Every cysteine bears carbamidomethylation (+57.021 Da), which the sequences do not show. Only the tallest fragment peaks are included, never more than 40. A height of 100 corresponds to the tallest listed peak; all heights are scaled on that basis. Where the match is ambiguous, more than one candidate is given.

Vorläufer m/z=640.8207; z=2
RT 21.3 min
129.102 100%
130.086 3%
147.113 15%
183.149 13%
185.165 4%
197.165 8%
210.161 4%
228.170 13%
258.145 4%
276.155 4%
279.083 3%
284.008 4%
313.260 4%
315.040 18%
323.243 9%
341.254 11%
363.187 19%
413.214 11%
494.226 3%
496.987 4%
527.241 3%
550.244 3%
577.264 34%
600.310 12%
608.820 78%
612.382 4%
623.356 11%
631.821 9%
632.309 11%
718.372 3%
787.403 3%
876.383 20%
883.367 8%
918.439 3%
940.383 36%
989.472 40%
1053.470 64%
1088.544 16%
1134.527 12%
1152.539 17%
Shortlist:
#1 KVLGNQM(ox)MSEK 0.98
Mods: oxidation on M7; Calculated mass: 1279.6264 Da; Mass error: +0.3 ppm; Protein match: Rho GTPase-activating protein 19 (ARHGAP19, Q14CB8); Taxon: Homo sapiens; Observed mass: 1279.627 Da; Order taken from the database: N5-M7
Marked peaks: y1-H2O at 129.102, precursor-CH4SO++ at 608.820, y9 at 1053.470, y9-CH4SO at 989.472, y8 at 940.383, y5-CH4SO at 577.264, y8-CH4SO at 876.383, y3 at 363.187, y10 at 1152.539, y10-CH4SO at 1088.544, y1 at 147.113, b2 at 228.170, b10 at 1134.527, b3 at 341.254, b6-NH3 at 623.356, precursor-NH3++ at 632.309, internal LGNQ at 413.214, b3-H2O at 323.243, precursor-H2O++ at 631.821, y7 at 883.367, b2-H2O at 210.161, y2-H2O at 258.145, y2 at 276.155, a3 at 313.260, y1-NH3 at 130.086, y4 at 494.226, y9++ at 527.241, internal M(ox)M at 279.083, b7 at 787.403

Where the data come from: Source species: Homo sapiens. Proteolysis was carried out with trypsin. Fragmentation was carried out by HCD.